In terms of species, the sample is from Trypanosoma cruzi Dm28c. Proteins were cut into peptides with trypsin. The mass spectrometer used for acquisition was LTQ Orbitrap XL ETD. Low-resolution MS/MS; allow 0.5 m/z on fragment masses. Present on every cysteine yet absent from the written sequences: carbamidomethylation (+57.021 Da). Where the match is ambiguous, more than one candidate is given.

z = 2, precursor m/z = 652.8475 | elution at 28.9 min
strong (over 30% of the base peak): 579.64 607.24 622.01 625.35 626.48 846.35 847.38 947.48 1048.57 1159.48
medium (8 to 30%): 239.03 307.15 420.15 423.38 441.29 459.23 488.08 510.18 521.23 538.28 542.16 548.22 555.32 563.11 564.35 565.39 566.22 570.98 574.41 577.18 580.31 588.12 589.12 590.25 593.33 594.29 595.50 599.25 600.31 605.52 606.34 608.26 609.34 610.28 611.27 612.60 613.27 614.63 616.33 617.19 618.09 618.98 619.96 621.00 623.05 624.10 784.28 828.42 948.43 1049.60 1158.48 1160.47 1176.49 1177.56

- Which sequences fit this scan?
  KQTTPVETLCK
Certainty: 0.99

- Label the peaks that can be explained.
  y(2) = 307.15 | y(3) = 420.15 | y(4) = 521.23 | y(7) = 846.35 | y(8) = 947.48 | y(9) = 1048.57 | y(10) = 1176.49 | b(4) = 459.23 | b(7) = 784.28 | b(10) = 1158.48 | y(7)-H2O = 828.42 | b(2)-H2O = 239.03 | b(4)-H2O = 441.29 | b(5)-H2O = 538.28 | b(10)(2+) or y(10)-H2O(2+) = 579.64 | y(7) 13C = 847.38 | y(8) 13C = 948.43 | y(9) 13C = 1049.60 | y(10) 13C = 1177.56

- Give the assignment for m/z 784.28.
  That peak, m/z 784.28, is b(7): the first 7 residues (KQTTPVE), charge 1+.

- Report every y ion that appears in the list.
  y2, y3, y4, y7, y8, y9 and y10.

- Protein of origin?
  non-specific serine/threonine protein kinase (C4B63_111g39, A0A2V2URP5), residues 237 to 247 (other genes whose proteins hold it: 24).

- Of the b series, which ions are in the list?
  b4, b7 and b10.